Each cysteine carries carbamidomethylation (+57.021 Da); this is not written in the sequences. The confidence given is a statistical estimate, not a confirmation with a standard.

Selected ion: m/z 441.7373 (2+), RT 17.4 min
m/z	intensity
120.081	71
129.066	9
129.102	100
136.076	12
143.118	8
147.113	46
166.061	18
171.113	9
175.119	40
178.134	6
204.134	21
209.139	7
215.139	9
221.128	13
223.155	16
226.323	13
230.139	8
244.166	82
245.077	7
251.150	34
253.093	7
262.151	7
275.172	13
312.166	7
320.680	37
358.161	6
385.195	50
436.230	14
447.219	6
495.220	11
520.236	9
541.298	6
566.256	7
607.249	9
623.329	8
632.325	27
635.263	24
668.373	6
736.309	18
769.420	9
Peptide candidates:
1) LHDQ[Deamidated]LAGK - 0.95
Modified residues: deamidation on Q4 | Chemical formula: C38H63N11O13 | Error: -0.7 ppm | Explained intensity: 40% | Cleavages seen: 6 of 7 | Protein's organism: Rattus norvegicus | Residues whose order the peaks leave open: D3-Q4
Marked peaks:
  147.113 y1
  204.134 y2
  275.172 y3
  632.325 y6
  385.195 y7++
  251.150 b2
  495.220 b4
  129.102 y1-H2O
  223.155 a2
  358.161 int. DQ[Deamidated]L

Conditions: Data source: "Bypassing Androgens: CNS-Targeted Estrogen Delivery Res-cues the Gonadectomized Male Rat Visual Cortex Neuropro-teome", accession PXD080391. The sample derives from Rattus norvegicus. Sample conditions: strain: Brown Norway; material: visual cortex. Proteolysis: trypsin. Mass spectrometer used: Orbitrap Exploris 480.